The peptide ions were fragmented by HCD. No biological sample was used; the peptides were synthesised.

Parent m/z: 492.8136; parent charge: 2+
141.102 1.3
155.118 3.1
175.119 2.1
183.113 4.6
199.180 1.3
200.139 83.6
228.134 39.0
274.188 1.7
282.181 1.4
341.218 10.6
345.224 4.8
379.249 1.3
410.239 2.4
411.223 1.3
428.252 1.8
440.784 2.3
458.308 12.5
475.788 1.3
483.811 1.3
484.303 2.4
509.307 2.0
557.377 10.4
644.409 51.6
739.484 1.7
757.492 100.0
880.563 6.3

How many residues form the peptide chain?
Number of residues: 9.

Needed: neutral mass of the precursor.
983.613 Da [(m/z − 1.00728) × 2].

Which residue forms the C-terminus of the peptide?
Arginine (R)

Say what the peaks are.
175.119 y1 | 200.139 a2 | 228.134 b2 | 274.188 y2 | 341.218 b3 | 345.224 y3 | 379.249 y7^2+ | 410.239 b4-H2O | 411.223 b4-NH3 | 428.252 b4 | 458.308 y4 | 483.811 prec-H2O^2+ | 484.303 prec-NH3^2+ | 509.307 b5-H2O | 557.377 y5 | 644.409 y6 | 739.484 y7-H2O | 757.492 y7

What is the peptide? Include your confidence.
NILSVIAVR [very high]

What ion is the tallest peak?
That peak, m/z 757.492, is y7: the last 7 residues (LSVIAVR), charge 1+.

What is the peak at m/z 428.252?
The signal at m/z 428.252 corresponds to b4, namely the first 4 residues (NILS), charge 1+.

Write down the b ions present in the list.
b2, b3 and b4.

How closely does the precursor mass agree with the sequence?
By calculation the m/z is 492.8137, which means an error of -0.1 ppm.